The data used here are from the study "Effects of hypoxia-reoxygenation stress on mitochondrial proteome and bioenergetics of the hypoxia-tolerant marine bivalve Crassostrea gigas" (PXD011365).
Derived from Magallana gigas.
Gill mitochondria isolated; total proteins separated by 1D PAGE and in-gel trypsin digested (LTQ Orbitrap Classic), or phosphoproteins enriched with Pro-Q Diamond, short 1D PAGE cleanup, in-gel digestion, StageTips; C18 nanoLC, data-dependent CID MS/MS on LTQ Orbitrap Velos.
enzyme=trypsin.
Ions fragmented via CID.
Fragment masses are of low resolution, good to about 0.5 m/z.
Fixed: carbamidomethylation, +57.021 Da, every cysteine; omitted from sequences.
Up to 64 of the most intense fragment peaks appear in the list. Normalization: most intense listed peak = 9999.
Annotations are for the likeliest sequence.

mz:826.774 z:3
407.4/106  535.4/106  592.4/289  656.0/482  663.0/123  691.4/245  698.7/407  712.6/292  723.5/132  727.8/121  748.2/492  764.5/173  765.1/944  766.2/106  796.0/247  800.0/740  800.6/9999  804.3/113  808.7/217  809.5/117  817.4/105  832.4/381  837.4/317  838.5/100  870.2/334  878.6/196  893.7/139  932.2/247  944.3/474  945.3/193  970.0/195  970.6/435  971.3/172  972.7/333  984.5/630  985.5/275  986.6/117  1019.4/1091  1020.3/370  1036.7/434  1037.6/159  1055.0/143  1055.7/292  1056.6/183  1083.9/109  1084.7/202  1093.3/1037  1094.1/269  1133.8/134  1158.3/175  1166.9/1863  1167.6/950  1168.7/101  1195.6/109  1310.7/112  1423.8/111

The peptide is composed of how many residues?
22 amino acid residues.

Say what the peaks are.
y5 592.4, y8 +FNM 984.5, y9 +A 1055.7, b11 1195.6, b12 +D 1310.7, b12²⁺ 656.0, b13 +I 1423.8, b13²⁺ 712.6, b14²⁺ +A 748.2, b17²⁺ +FNM 944.3, b18²⁺ +G 972.7, b19²⁺ +Q 1036.7, b20²⁺ +I 1093.3, b21²⁺ +F 1166.9, y8 13C 985.5, y9 13C 1056.6

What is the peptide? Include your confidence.
LVVVDGDRDILDIAFNMGQIFK
Posterior probability: 99%
Could also be: -

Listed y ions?
y5, y8 and y9.